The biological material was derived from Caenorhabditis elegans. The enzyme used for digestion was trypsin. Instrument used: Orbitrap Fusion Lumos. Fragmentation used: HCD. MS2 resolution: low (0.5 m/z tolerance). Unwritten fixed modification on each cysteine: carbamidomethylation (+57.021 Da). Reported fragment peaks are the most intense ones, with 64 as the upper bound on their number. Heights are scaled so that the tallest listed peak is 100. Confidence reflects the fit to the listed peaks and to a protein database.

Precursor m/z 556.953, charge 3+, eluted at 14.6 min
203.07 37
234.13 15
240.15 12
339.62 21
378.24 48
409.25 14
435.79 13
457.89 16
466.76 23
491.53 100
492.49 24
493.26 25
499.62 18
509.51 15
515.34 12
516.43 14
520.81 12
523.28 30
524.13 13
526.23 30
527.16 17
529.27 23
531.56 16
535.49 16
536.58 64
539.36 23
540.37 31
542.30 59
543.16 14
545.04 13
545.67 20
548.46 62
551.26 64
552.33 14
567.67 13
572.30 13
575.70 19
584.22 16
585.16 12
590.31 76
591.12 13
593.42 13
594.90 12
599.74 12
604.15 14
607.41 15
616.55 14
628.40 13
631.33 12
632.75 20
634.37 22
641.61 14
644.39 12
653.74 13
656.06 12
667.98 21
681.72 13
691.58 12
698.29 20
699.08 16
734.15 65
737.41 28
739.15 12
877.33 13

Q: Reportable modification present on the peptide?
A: No reportable modification.

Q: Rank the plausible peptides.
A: TTAKKDGDDFVISGSK
How sure: near certain, 99%

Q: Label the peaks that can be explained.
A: b2 = 203.07, y2 = 234.13, y4 = 378.24, b8++ = 409.25, b9++ = 466.76, b10++ = 540.37, parent-H2O+++ = 551.26, y6-H2O = 572.30, y6 = 590.31, y6 iso1 = 591.12, y12++ = 634.37, y13++ = 698.29, y14++ = 734.15, y7 = 737.41

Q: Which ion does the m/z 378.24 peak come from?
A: The peak at m/z 378.24 is the ion y4, which here means the last 4 residues (SGSK), charge 1+.